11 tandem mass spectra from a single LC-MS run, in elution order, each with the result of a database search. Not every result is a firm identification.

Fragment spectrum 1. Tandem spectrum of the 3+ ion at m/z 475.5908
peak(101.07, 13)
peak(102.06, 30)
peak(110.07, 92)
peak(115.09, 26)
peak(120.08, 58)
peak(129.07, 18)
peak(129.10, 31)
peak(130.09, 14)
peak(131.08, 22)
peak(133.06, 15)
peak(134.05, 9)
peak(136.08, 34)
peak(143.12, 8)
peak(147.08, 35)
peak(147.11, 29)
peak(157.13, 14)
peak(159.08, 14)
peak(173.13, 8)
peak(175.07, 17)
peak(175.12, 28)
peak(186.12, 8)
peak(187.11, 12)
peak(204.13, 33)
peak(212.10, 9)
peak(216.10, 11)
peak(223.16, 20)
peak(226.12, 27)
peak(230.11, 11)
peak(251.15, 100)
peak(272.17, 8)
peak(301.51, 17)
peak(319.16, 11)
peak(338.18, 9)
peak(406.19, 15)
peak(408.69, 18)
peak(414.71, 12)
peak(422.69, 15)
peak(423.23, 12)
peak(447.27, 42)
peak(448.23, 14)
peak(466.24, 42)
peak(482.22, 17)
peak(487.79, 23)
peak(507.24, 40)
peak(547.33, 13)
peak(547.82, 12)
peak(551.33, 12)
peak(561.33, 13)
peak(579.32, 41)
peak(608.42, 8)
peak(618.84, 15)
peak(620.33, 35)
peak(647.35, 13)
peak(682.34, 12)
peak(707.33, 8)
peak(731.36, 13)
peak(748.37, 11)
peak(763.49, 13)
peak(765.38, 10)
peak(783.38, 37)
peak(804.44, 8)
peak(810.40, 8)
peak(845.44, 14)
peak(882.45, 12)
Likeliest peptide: IHSQIPQITSDGK at M+1
Assignment confidence: almost certain, 99%
Competing matches: nothing close
Formula: C61H102N18O21
Calculated monoisotopic mass: 1422.7467 Da
Species: Gallus gallus
Identified fragments: 101.07 = immonium Q, 110.07 = immonium H, 129.10 = y1-H2O, 130.09 = y1-NH3, 147.11 = y1, 186.12 = y2-H2O, 187.11 = y2-NH3, 204.13 = y2, 216.10 = internal-SQ, 223.16 = a2, 226.12 = internal-PQ, 251.15 = b2, 319.16 = y3, 338.18 = b3, 406.19 = y4, 414.71 = y8-NH3^2, 423.23 = y8^2, 448.23 = b4-H2O, 466.24 = b4, 507.24 = y5, 551.33 = a5, 579.32 = b5, 620.33 = y6, 731.36 = y7-NH3, 748.37 = y7, 804.44 = b7, 845.44 = y8

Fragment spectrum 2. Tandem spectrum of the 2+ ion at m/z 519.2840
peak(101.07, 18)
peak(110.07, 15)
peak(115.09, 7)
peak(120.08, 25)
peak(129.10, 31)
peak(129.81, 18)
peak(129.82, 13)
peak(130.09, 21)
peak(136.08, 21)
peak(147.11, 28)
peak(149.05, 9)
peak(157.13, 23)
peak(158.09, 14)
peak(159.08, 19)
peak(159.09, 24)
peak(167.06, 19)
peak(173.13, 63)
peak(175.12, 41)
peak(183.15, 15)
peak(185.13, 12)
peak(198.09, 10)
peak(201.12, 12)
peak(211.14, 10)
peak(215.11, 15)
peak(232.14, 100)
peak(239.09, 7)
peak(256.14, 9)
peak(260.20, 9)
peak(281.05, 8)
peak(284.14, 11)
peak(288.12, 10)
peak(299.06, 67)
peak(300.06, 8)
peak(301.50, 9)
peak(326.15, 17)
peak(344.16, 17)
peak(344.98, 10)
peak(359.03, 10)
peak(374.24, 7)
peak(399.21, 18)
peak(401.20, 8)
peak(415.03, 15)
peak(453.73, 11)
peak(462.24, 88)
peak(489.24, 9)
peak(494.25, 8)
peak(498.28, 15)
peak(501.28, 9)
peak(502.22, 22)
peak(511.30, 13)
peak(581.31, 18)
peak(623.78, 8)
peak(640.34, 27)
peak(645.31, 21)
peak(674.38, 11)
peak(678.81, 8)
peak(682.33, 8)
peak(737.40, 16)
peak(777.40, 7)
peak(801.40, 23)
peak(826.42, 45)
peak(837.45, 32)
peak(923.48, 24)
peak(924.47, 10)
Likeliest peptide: LPWEHNLK at M+1
Assignment confidence: almost certain, 99%
Competing matches: nothing close
Formula: C49H73N13O12
Calculated monoisotopic mass: 1035.5502 Da
Species: Gallus gallus
Identified fragments: 110.07 = immonium H, 129.10 = y1-H2O, 130.09 = y1-NH3, 147.11 = y1, 159.09 = immonium W, 183.15 = a2, 211.14 = b2, 260.20 = y2, 374.24 = y3, 453.73 = y7-NH3^2, 462.24 = y7^2, 511.30 = y4, 640.34 = y5, 645.31 = b5-H2O, 826.42 = y6, 923.48 = y7

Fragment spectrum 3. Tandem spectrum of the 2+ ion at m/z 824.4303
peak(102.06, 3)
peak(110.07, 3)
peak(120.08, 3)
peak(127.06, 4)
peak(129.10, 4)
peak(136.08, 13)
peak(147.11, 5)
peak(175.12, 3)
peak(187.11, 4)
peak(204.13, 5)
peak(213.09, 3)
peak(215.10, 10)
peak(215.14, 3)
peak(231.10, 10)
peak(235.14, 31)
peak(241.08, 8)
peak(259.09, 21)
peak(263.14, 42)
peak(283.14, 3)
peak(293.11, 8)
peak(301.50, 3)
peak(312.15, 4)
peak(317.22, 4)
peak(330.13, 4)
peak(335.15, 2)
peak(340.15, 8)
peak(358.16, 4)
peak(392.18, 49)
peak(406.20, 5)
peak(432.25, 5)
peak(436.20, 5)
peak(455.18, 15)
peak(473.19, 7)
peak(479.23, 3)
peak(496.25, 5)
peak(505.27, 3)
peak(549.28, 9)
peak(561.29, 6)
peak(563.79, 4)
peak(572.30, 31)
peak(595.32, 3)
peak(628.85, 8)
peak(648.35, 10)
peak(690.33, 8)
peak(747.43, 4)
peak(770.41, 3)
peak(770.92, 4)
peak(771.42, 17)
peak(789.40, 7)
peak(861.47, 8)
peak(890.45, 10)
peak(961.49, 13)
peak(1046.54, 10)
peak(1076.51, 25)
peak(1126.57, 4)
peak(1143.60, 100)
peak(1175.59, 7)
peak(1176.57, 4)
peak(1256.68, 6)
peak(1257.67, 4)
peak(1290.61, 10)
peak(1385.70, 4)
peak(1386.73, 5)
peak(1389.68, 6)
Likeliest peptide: VYELPGQNVVLTC[+57.0215]R
Assignment confidence: almost certain, 99%
Competing matches: nothing close
Formula: C72H118N20O22S
Calculated monoisotopic mass: 1646.8450 Da
Species: Gallus gallus
Identified fragments: 102.06 = immonium E, 136.08 = immonium Y, 175.12 = y1, 215.14 = internal-LT, 235.14 = a2, 263.14 = b2, 283.14 = internal-PGQ, 293.11 = internal-YE, 335.15 = y2, 392.18 = b3, 406.20 = internal-YEL, 436.20 = y3, 496.25 = internal-PGQNV, 505.27 = b4, 549.28 = y4, 563.79 = y10-NH3^2, 572.30 = y10^2, 595.32 = internal-PGQNVV, 628.85 = y11^2, 648.35 = y5, 747.43 = y6, 861.47 = y7, 1046.54 = y9, 1126.57 = y10-NH3, 1143.60 = y10, 1256.68 = y11

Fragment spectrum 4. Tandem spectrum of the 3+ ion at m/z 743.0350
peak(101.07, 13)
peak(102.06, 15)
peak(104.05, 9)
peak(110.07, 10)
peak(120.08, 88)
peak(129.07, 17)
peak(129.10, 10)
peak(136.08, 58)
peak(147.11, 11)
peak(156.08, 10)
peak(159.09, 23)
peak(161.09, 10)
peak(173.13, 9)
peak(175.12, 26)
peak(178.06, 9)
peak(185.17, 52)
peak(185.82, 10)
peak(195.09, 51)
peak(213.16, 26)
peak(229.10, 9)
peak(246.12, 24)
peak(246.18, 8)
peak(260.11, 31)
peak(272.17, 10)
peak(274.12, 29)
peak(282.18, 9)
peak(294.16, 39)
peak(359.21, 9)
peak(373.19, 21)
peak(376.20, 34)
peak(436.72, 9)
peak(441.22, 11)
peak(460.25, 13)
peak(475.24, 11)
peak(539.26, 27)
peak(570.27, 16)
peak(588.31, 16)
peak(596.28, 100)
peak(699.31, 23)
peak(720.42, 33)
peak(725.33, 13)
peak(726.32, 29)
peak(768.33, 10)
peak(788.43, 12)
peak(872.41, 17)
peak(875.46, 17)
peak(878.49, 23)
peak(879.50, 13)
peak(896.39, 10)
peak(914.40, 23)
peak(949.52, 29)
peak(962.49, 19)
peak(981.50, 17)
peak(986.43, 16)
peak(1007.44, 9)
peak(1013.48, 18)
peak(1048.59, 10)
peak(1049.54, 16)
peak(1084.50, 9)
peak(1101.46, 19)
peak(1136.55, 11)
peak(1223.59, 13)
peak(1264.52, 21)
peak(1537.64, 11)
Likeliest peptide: MQLDTSLTLSSSSSSLQTSPR at M+1
Assignment confidence: almost certain, 99%
Competing matches: nothing close
Formula: C90H156N26O37S
Calculated monoisotopic mass: 2225.0845 Da
Species: Gallus gallus
Identified fragments: 101.07 = immonium Q, 104.05 = immonium M, 175.12 = y1, 260.11 = b2, 272.17 = y2, 373.19 = b3, 460.25 = y4, 588.31 = y5, 788.43 = y7, 875.46 = y8, 962.49 = y9, 1049.54 = y10, 1136.55 = y11, 1223.59 = y12

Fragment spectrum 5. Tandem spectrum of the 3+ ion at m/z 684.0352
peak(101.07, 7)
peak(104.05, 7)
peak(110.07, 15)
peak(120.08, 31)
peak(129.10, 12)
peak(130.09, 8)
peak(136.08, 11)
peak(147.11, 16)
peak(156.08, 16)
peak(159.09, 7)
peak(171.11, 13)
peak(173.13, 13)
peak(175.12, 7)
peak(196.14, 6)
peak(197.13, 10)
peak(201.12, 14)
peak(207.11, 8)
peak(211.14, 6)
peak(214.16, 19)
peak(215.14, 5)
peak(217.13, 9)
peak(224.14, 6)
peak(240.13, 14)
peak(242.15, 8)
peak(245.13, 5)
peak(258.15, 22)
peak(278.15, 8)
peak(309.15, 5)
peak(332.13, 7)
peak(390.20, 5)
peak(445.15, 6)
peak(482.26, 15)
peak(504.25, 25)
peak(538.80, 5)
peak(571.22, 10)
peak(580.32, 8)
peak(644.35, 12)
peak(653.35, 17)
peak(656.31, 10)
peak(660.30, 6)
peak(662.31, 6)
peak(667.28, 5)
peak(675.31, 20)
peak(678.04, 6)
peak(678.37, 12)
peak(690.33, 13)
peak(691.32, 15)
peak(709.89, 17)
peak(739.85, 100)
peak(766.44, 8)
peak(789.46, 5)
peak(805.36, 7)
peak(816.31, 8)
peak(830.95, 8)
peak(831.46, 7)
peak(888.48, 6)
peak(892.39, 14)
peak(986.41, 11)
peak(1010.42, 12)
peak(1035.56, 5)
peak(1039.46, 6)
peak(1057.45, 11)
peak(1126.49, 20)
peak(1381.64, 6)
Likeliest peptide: RLEIAH[+57.0215]ADLTQLLENEK
Assignment confidence: less likely, 25%
Competing matches: [+57.0215]-RLEIAHADLTQLLENEK [less likely, 5%]; something else [more likely than not, 70%]
These differ only in where the modification sits.
Identified fragments for the leading candidate: 101.07 = immonium Q, 110.07 = immonium H, 129.10 = y1-H2O, 130.09 = y1-NH3, 147.11 = y1, 258.15 = y2-H2O, 390.20 = y3, 482.26 = b8^2, 538.80 = b9^2, 580.32 = b10-H2O^2, 644.35 = b11-H2O^2, 653.35 = b11^2, 678.04 = parent-H2O^3, 678.37 = parent-NH3^3, 709.89 = b12^2, 766.44 = b13^2, 830.95 = b14^2

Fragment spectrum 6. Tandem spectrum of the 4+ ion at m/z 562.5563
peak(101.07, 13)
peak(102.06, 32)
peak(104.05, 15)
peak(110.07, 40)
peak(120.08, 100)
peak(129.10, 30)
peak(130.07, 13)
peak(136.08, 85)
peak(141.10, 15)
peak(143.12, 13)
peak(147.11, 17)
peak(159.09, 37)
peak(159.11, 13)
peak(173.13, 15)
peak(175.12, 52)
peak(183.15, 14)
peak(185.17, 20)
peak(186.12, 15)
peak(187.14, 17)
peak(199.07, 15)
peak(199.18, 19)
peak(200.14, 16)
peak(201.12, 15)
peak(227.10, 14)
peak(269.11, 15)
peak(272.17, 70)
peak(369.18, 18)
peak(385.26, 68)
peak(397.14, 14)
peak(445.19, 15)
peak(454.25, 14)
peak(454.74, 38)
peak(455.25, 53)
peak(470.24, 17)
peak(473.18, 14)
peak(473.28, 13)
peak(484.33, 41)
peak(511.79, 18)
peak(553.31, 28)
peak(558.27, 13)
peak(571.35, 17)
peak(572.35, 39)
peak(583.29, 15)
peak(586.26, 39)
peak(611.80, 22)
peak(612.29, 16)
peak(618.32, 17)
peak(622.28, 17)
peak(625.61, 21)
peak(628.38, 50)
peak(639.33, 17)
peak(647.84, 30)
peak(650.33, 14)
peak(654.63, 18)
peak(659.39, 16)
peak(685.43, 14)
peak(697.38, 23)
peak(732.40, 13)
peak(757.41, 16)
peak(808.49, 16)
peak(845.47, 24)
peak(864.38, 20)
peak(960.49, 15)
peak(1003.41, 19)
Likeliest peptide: YDGHLPIEIK[+57.0215]AVPEGSVIPR
Assignment confidence: about even, 60%
Competing matches: YDGHLPIE[+57.0215]IKAVPEGSVIPR [less likely, 5%]; something else [less likely, 35%]
These differ only in where the modification sits.
Identified fragments for the leading candidate: 102.06 = immonium E, 110.07 = immonium H, 136.08 = immonium Y, 175.12 = y1, 272.17 = y2, 385.26 = y3, 473.18 = b4, 484.33 = y4, 558.27 = a5, 571.35 = y5, 586.26 = b5, 628.38 = y6, 639.33 = b11-NH3^2, 647.84 = b11^2, 697.38 = b12^2

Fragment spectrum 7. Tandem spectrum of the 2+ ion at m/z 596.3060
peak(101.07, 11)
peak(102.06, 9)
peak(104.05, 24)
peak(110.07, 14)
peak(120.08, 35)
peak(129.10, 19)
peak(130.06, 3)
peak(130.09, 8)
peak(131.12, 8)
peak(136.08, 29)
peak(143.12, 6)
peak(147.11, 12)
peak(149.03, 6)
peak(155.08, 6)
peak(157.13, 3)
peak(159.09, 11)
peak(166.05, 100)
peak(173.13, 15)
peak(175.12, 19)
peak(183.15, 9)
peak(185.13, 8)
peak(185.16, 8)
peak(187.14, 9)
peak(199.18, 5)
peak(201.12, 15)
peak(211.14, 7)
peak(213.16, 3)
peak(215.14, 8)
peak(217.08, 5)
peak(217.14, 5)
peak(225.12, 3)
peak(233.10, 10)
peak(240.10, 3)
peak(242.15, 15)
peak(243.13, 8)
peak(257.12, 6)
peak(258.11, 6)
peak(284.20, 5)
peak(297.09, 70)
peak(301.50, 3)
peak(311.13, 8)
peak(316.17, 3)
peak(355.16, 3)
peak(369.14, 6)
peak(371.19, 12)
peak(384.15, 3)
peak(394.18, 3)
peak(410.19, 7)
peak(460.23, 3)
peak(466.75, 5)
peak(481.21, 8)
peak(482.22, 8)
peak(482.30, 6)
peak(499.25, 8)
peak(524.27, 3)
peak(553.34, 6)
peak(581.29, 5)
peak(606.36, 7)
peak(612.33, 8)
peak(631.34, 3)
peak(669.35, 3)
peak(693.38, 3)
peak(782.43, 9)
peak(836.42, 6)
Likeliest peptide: LQQELVALMM[+15.9949]
Assignment confidence: highly likely, 90%
Competing matches: nothing close
Formula: C51H90N12O16S2
Calculated monoisotopic mass: 1190.6039 Da
Species: Gallus gallus
Identified fragments: 101.07 = immonium Q, 102.06 = immonium E, 104.05 = immonium M, 166.05 = y1, 225.12 = b2-NH3, 233.10 = y2-CH4SO, 242.15 = b2, 284.20 = internal-LVA, 297.09 = y2, 316.17 = internal-ALM, 371.19 = internal-QEL, 410.19 = y3, 481.21 = y4, 482.22 = b4-NH3, 499.25 = b4, 612.33 = b5, 693.38 = y6, 782.43 = b7

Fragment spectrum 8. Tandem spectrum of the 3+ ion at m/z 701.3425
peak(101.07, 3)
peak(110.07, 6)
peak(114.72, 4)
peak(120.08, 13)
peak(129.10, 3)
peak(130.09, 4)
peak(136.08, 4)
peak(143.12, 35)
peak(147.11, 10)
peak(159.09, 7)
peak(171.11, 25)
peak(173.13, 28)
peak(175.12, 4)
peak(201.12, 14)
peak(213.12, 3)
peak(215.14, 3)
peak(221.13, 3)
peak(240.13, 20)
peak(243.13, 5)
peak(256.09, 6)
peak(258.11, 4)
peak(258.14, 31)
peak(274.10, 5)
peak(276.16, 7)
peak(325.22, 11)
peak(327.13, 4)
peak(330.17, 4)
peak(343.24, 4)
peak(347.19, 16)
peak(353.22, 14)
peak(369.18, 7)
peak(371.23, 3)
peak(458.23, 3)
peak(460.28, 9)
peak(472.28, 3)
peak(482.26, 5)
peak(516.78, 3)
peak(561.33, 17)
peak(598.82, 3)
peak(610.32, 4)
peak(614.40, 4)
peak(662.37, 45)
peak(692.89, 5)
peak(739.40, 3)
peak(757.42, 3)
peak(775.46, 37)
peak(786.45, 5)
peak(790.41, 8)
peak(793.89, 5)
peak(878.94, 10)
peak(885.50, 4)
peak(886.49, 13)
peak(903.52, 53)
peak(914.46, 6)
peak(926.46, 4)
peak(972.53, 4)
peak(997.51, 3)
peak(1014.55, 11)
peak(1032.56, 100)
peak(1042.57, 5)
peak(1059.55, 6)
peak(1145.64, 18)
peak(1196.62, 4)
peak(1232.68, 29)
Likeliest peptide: DGTAGINFEHSWGDGVAVLR at M+1
Assignment confidence: highly likely, 90%
Competing matches: nothing close
Formula: C92H137N27O30
Calculated monoisotopic mass: 2100.0025 Da
Species: Gallus gallus
Identified fragments: 110.07 = immonium H, 120.08 = immonium F, 159.09 = immonium W, 175.12 = y1, 256.09 = b3-H2O, 274.10 = b3, 327.13 = b4-H2O, 598.82 = y11^2, 614.40 = y6, 786.45 = y8, 793.89 = y14^2, 878.94 = y16^2, 914.46 = y17^2, 972.53 = y9, 1059.55 = y10, 1196.62 = y11

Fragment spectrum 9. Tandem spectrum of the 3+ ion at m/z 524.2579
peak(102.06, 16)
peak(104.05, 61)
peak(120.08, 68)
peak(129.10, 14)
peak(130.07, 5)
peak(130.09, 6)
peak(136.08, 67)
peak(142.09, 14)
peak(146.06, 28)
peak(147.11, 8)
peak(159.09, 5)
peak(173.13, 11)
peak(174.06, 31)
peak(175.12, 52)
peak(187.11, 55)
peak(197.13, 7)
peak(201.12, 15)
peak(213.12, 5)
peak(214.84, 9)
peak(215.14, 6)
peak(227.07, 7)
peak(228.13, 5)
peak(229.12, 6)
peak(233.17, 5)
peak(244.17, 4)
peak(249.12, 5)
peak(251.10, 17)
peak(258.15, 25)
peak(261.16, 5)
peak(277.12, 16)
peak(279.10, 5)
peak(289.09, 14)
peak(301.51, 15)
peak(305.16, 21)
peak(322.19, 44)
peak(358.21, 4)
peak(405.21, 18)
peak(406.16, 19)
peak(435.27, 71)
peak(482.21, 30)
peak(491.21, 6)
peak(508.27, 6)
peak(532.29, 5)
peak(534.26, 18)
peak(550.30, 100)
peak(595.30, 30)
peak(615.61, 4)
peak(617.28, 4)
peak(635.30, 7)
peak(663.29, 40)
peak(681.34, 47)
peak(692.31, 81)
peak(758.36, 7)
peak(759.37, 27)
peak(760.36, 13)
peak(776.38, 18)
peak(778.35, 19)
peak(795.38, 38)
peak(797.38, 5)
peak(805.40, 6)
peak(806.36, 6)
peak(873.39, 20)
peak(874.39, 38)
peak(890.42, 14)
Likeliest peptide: AK[+58.0055]FEELNMDLFR
Assignment confidence: more likely than not, 75%
Competing matches: something else [less likely, 25%]
Identified fragments: 102.06 = immonium E, 104.05 = immonium M, 120.08 = immonium F, 175.12 = y1, 201.12 = internal-DL-CO, 228.13 = internal-LN, 229.12 = internal-DL, 233.17 = internal-LF-CO, 249.12 = internal-FE-CO, 258.15 = b2, 261.16 = internal-LF, 277.12 = internal-FE, 305.16 = y2-NH3, 322.19 = y2, 405.21 = b3, 406.16 = internal-FEE, 435.27 = y3, 532.29 = y4-H2O, 534.26 = b4, 550.30 = y4, 681.34 = y5, 776.38 = b6, 778.35 = y6-NH3, 795.38 = y6, 890.42 = b7

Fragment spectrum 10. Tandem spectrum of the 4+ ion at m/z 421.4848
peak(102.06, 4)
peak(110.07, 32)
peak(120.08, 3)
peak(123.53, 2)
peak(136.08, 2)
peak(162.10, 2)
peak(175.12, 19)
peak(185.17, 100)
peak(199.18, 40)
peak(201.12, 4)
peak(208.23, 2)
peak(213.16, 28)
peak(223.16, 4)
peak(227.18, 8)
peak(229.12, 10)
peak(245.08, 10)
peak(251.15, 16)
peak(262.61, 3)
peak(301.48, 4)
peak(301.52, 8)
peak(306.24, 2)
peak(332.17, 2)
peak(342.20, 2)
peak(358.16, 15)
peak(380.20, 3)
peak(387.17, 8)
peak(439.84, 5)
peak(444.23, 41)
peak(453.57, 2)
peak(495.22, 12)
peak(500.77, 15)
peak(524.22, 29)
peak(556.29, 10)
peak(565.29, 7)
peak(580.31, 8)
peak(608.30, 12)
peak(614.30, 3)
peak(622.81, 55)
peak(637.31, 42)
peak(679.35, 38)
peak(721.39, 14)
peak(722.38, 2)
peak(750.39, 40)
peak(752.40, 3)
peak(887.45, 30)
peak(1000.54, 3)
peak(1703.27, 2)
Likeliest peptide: LVILDEIHLLHD[-18.0106]DR
Assignment confidence: about even, 45%
Competing matches: LVILDEIHLLHDD[-18.0106]R [about even, 45%]
These differ only in where the modification sits.
Identified fragments for the leading candidate: 102.06 = immonium E, 110.07 = immonium H, 175.12 = y1, 185.17 = a2, 199.18 = internal-IL-CO, 201.12 = internal-LD-CO, 213.16 = b2, 223.16 = internal-IH-CO, 227.18 = internal-IL, 229.12 = internal-LD, 245.08 = internal-DE, 251.15 = internal-IH, 262.61 = y4^2, 342.20 = internal-ILD, 358.16 = internal-LDE, 380.20 = internal-EIH, 387.17 = y3, 444.23 = y7^2, 495.22 = internal-DEIH, 500.77 = y8^2, 524.22 = y4, 556.29 = y9-H2O^2, 565.29 = y9^2, 614.30 = y10-NH3^2, 622.81 = y10^2, 637.31 = y5, 679.35 = y11^2, 750.39 = y6, 887.45 = y7, 1000.54 = y8

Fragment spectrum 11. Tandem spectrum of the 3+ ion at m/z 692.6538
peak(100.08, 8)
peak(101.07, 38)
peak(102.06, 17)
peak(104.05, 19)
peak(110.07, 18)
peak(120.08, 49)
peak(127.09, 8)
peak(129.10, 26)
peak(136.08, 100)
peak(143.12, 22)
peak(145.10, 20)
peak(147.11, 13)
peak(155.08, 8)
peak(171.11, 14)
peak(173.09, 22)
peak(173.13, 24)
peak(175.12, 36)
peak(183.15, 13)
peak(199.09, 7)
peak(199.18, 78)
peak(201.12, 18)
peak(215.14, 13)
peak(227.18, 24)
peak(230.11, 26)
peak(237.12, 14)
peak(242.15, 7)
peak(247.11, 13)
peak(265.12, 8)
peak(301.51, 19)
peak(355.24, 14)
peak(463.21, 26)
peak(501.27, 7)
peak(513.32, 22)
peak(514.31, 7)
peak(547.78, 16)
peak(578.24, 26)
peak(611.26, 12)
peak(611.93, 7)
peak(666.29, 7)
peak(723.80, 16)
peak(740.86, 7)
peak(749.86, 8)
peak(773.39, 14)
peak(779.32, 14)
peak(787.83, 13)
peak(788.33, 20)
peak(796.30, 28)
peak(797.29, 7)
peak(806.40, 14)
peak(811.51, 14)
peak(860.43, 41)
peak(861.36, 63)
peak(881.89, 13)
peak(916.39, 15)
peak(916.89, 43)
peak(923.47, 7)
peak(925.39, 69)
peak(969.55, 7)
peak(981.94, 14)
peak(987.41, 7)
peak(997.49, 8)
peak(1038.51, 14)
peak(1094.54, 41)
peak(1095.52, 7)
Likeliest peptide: LLQFQDLTGIESMDQC[+57.0215]R with a sodium ion in place of a proton (+21.982 Da); the site is not settled
Assignment confidence: highly likely, 85%
Competing matches: something else [less likely, 15%]
Identified fragments: 101.07 = immonium Q, 104.05 = immonium M, 120.08 = immonium F, 143.12 = internal-GI-CO, 171.11 = internal-GI, 175.12 = y1, 199.18 = a2, 215.14 = internal-LT, 227.18 = b2, 242.15 = internal-LQ, 355.24 = b3, 463.21 = y3, 578.24 = y4, 666.29 = y11^2, 723.80 = y12^2, 779.32 = y13-NH3^2, 787.83 = y13^2, 788.33 = y13^2+i, 796.30 = y6, 861.36 = y14^2, 916.39 = y15-H2O^2, 916.89 = y15-NH3^2, 925.39 = y15^2, 981.94 = y16^2

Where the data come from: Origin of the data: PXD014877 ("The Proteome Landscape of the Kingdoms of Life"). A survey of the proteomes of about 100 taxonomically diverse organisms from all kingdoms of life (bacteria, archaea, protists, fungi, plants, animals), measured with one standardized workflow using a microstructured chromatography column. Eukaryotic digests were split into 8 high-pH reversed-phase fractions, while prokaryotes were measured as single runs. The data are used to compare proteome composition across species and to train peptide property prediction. Experimental condition: organism: Gallus gallus; fraction: high-pH fraction 7. Protease: trypsin. Fragmentation: HCD; instrument: Q Exactive.